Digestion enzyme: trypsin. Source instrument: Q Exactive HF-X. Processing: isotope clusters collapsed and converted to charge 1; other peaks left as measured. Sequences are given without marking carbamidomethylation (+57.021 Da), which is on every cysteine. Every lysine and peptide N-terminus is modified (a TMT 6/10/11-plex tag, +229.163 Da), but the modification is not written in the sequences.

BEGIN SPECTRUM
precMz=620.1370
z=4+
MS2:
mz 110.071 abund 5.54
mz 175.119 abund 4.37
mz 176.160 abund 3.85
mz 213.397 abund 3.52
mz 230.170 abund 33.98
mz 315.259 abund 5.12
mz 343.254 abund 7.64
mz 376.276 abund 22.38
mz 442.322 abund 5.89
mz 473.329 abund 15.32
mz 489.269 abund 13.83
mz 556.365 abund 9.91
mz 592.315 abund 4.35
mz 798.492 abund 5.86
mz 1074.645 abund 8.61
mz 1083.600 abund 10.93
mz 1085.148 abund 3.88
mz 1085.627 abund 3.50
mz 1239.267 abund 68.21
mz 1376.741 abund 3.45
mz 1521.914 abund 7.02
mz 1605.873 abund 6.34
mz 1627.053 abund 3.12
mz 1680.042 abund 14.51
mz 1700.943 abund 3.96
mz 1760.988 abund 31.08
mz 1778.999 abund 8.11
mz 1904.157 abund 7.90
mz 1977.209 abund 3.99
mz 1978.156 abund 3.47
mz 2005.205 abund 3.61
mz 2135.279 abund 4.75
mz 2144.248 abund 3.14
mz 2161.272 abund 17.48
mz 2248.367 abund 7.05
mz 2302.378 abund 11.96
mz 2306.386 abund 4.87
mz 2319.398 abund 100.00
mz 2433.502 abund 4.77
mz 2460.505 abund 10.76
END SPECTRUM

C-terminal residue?
That is lysine (K).

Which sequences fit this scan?
  LVIQDKNKYNTPK	99%

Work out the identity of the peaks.
mz,ion
376.276,y1
473.329,y2
1680.042,y8
2135.279,y12
343.254,b1
442.322,b2
798.492,b5
1627.053,b8
1904.157,b10
2005.205,b11
556.365,y3-H2O
315.259,a1
1977.209,a11
1239.267,precursor 2+
230.170,cleaved tag

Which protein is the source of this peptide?
Large ribosomal subunit protein uL18 (RPL5, P46777), residues 36 to 48.

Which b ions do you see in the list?
b1, b2, b5, b8, b10 and b11.